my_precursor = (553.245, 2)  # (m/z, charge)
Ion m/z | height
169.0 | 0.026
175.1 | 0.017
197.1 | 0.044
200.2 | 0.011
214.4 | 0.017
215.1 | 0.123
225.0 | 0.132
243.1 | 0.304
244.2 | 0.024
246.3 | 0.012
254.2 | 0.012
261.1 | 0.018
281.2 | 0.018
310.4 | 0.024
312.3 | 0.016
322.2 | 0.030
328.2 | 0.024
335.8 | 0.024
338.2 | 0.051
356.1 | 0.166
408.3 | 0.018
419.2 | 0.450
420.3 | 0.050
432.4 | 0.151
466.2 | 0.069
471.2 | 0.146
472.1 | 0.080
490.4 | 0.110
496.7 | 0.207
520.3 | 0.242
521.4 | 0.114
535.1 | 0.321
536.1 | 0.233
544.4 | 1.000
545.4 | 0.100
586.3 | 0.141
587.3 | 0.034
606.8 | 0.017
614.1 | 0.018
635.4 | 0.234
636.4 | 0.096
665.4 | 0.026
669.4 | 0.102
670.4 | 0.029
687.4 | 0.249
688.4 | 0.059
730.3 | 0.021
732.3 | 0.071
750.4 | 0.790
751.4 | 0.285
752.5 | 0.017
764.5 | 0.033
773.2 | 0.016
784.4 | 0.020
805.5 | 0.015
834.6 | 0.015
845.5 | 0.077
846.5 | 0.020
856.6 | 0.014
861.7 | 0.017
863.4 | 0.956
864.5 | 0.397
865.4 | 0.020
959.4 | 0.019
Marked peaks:
215.1  a2
243.1  b2
322.2  y2
328.2  a3
338.2  b3-H2O
356.1  b3
419.2  y3
420.3  y3 M+1
432.4  y7 2+
471.2  b4
496.7  y8 2+
520.3  y4
544.4  precursor-H2O 2+
586.3  b5
587.3  b5 M+1
635.4  y5
636.4  y5 M+1
669.4  b6-H2O
670.4  b6-H2O M+1
687.4  b6
688.4  b6 M+1
732.3  y6-H2O
750.4  y6
751.4  y6 M+1
784.4  b7
845.5  y7-H2O
863.4  y7
864.5  y7 M+1
Likeliest peptide: [+42.0106]-AELDDTPM[+15.9949]R, probability 0.85
PTMs: acetylation on the N-terminus and oxidation on M8
Molecular formula: C44H72N12O19S
Bond coverage: 7 of 8
Species: Homo sapiens
Measured neutral mass: 1104.475 Da

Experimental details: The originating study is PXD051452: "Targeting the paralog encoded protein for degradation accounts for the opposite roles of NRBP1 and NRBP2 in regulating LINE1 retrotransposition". The sample was prepared from Homo sapiens. Experimental condition: strain: MCF-7; material: cells; extract: immunoprecipitate, in-gel trypsin digest. Protease used: trypsin. Fragments were measured at unit resolution, so match them within 0.5 m/z.